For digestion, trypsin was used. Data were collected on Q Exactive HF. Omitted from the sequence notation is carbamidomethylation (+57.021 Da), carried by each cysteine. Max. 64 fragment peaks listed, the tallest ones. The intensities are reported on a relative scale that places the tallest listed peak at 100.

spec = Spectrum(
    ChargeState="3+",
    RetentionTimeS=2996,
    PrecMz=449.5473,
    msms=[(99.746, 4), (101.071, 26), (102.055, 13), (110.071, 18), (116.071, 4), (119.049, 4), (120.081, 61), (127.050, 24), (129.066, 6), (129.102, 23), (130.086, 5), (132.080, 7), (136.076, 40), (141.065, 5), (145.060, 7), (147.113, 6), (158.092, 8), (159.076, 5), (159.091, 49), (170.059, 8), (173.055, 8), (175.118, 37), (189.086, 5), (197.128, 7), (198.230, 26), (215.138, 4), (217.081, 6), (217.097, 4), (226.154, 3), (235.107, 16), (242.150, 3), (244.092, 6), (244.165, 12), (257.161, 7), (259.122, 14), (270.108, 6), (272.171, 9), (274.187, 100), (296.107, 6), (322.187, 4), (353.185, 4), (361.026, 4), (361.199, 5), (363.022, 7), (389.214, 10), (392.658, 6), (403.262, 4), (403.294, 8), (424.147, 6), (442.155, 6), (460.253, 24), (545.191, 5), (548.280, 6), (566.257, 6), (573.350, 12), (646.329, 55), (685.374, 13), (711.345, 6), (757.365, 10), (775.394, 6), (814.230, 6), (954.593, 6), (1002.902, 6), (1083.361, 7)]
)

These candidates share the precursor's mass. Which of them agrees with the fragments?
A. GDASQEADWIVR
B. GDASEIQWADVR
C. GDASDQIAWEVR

B, GDASEIQWADVR. b and y ions matched: 5 for A, 7 for B and 4 for C.

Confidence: 99%
Matched peaks:
175.118 → y1
274.187 → y2
389.214 → y3
460.253 → y4
646.329 → y5
173.055 → b2
244.092 → b3
158.092 → y1-NH3
257.161 → y2-NH3
757.365 → y6-NH3
442.155 → b5-H2O
145.060 → a2
101.071 → immonium Q
102.055 → immonium E
159.091 → immonium W